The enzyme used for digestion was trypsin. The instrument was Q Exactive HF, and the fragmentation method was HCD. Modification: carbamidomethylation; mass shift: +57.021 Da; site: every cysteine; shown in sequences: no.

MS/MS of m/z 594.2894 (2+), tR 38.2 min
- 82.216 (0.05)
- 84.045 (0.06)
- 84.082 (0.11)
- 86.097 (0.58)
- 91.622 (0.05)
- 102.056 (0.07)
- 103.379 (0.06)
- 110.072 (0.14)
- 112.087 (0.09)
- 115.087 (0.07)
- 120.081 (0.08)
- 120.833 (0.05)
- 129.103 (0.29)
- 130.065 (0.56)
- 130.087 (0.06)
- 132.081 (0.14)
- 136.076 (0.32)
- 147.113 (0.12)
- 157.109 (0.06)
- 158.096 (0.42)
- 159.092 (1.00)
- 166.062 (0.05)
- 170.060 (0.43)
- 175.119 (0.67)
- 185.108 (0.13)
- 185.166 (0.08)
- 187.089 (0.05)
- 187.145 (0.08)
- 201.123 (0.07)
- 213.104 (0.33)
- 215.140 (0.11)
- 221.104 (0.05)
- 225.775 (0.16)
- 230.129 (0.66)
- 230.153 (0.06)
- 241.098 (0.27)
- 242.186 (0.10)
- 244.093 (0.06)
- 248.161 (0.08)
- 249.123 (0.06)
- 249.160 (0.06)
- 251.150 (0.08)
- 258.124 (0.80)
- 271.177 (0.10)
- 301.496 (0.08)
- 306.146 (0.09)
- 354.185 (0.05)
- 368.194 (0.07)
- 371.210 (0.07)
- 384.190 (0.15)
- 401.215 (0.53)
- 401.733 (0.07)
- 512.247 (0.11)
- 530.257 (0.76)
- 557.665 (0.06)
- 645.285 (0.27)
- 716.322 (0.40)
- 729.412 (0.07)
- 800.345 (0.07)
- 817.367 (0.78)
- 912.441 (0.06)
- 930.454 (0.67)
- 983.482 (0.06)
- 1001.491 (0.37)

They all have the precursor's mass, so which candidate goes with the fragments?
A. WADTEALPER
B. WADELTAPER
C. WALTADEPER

C

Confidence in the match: very strong
Identified fragments: 84.045: immonium E-H2O; 86.097: immonium L/I; 102.056: immonium E; 112.087: immonium R-NH3; 157.109: y1-H2O+; 159.092: immonium W; 175.119: y1+; 187.145: internal LT-CO; 215.140: internal LT; 230.129: a2+; 258.124: b2+; 371.210: b3+; 384.190: y3-NH3+; 401.215: y3+; 512.247: y4-H2O+; 530.257: y4+; 645.285: y5+; 716.322: y6+; 800.345: y7-NH3+; 817.367: y7+; 912.441: y8-H2O+; 930.454: y8+; 983.482: y9-H2O+; 1001.491: y9+